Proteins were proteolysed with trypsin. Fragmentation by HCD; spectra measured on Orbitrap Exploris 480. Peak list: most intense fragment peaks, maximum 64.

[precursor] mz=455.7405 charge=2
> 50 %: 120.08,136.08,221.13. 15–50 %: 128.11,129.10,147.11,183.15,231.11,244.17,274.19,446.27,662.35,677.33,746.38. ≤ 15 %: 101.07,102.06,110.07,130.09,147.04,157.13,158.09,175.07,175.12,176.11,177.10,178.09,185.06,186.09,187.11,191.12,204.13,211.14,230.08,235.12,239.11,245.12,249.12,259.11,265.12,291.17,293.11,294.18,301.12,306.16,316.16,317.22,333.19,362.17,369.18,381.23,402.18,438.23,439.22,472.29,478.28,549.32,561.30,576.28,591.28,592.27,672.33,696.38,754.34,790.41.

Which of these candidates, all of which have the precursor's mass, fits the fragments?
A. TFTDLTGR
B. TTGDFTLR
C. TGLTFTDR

Candidate A: TFTDLTGR. Count of matched b and y ions: 6 for A, 1 for B and 1 for C.

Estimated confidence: probable
Fragment annotation: imm(F) 120.08; y1-NH3+ 158.09; y1+ 175.12; a2+ 221.13; b2-H2O+ 231.11; b2+ 249.12; y3-NH3+ 316.16; y3+ 333.19; y4+ 446.27; y5+ 561.30; y6+ 662.35